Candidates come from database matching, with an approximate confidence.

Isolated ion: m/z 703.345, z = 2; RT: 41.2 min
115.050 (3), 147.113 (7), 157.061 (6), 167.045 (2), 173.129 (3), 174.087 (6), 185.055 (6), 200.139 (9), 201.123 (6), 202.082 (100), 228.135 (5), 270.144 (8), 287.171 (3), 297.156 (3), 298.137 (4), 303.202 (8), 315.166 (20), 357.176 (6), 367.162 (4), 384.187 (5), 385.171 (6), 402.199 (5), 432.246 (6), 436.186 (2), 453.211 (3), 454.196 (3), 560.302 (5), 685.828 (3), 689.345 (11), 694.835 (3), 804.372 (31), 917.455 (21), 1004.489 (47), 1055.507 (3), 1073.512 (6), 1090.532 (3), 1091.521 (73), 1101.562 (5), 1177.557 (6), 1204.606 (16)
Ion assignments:
147.113	y1 +K
303.202	y3 +GV
432.246	y4 +E
560.302	y5 +Q
689.345	y6 +E
804.372	y7 +D
917.455	y8 +L
1004.489	y9 +S
1091.521	y10 +S
1204.606	y11 +L
202.082	b2 +SN
315.166	b3 +L
402.199	b4 +S
1073.512	y10-H2O
185.055	b2-NH3
297.156	b3-H2O
298.137	b3-NH3
384.187	b4-H2O
385.171	b4-NH3
174.087	a2
287.171	a3
694.835	parent-NH3 2+
173.129	internal-LS-CO
200.139	internal-NL-CO
201.123	internal-LS
228.135	internal-NL
Putative peptide: SNLSSLDEQEGVK (prob. 99%)
Elemental formula: C57H96N16O25; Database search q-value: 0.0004; Neutral mass: 1404.675 Da; Residues the ladder does not order: S1-N2, G11-V12

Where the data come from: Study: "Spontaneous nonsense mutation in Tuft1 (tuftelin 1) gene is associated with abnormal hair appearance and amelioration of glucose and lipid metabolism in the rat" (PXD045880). Source species: Rattus norvegicus. Conditions of this sample: strain: BXH6 recombinant inbred; material: liver; genotype: wild type. Cleaved with trypsin. Note that the data were acquired on Orbitrap Exploris 480 with HCD fragmentation.